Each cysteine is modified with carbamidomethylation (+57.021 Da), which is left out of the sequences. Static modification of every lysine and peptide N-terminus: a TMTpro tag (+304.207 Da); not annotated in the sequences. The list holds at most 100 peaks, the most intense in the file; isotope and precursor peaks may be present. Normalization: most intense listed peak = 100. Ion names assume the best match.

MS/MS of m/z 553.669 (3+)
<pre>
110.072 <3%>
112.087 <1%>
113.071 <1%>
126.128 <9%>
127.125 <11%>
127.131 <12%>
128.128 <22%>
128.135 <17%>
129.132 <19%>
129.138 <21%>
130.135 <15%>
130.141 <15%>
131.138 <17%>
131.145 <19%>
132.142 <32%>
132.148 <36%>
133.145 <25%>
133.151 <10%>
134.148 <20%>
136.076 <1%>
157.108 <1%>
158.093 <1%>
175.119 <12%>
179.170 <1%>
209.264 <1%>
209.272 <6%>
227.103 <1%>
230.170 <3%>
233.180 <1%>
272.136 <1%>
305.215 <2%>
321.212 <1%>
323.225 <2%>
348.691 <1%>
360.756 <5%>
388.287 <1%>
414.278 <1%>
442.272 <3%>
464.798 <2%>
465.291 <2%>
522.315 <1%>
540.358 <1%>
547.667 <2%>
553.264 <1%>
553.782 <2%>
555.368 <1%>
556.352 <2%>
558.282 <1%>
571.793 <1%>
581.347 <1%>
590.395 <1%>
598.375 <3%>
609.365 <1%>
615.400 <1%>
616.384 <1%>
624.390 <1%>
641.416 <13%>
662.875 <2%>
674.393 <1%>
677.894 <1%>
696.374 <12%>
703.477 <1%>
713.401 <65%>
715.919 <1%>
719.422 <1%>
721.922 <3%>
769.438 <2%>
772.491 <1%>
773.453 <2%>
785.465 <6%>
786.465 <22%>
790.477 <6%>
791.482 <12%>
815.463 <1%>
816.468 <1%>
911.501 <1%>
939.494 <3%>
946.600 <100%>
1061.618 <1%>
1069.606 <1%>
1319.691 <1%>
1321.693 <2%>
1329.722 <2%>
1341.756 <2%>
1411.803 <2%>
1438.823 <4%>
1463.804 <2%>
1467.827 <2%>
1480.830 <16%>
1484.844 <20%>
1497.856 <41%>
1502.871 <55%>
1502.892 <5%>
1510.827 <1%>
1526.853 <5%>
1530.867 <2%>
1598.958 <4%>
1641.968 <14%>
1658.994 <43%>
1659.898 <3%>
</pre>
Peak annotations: imm(H) at 110.07 | imm(R-NH3) at 112.09 | reporter at 126.13 | reporter at 127.13 | reporter at 127.13 | reporter at 128.13 | reporter at 128.14 | reporter at 129.13 | reporter at 129.14 | reporter at 130.14 | reporter at 130.14 | reporter at 131.14 | reporter at 131.15 | reporter at 132.14 | reporter at 132.15 | reporter at 133.15 | reporter at 133.15 | reporter at 134.15 | y1-H2O at 157.11 | y1-NH3 at 158.09 | y1 at 175.12 | PE internal at 227.10 | RD internal at 272.14 | intact tag at 305.22 | b3-NH3^2+ at 348.69 | y3^2+ at 360.76 | a1 at 414.28 | b1 at 442.27 | y5-H2O^2+ at 464.80 | y5-NH3^2+ at 465.29 | y6-H2O^2+ at 522.32 | prec-H2O^3+ at 547.67 | b2-NH3 at 581.35 | y2-NH3 at 590.40 | b2 at 598.38 | y7^2+ at 609.37 | b3-NH3 at 696.37 | y3-NH3 at 703.48 | b3 at 713.40 | PELK internal at 772.49 | a5 at 911.50 | b5 at 939.49 | y5 at 946.60 | y6 at 1061.62 | prec at 1658.99
Sequences that fit:
1. HRDPELKR, 0.98
Mods: only the fixed ones; Theoretical neutral mass: 1657.9873 Da; Matched intensity: 67%; Taxon: Python bivittatus; Order taken from the database: P4-E5, L6-K7

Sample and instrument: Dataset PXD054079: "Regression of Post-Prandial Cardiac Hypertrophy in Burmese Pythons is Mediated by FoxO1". The sample was obtained from Python bivittatus. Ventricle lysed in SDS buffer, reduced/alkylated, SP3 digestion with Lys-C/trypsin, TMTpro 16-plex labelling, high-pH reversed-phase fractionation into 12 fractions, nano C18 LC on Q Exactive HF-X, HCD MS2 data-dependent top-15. The sample: material: heart ventricle tissue; mixed: pooled feeding timepoints (TMT multiplex). Protease: trypsin. Spectra were acquired on Q Exactive HF-X. Fragment m/z values are singly charged equivalents where a charge could be assigned, and as recorded otherwise.